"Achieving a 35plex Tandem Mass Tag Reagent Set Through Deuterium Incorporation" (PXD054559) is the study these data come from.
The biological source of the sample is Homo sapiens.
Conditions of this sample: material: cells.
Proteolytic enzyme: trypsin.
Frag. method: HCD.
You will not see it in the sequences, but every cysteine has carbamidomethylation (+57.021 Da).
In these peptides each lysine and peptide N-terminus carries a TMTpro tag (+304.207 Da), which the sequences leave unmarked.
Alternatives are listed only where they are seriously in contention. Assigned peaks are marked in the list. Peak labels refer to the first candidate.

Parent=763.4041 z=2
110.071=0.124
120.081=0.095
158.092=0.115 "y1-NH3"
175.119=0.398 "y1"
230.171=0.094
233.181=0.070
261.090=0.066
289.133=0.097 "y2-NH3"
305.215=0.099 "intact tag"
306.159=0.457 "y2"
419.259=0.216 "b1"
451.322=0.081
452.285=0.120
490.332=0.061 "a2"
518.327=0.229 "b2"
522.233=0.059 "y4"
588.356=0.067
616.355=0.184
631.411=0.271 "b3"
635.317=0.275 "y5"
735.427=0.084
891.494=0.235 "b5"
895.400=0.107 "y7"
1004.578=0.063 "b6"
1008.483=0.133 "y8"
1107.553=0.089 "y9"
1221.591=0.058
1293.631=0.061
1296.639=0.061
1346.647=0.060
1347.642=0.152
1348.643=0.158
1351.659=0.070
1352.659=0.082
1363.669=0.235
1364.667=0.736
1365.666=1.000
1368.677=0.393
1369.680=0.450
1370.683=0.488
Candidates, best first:
- NVIMELSEMR - 0.99
Mods: only the fixed ones
Formula: C58[13C]7H113N15[15N]2O20S2
Theoretical neutral mass: 1524.7965 Da
Precursor error: -1.9 ppm
Share of listed intensity explained: 37%
Bond coverage: 7 of 9
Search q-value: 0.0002
Measured neutral mass: 1524.794 Da
Order not fixed by the main ion series: M4-E5, S7-E8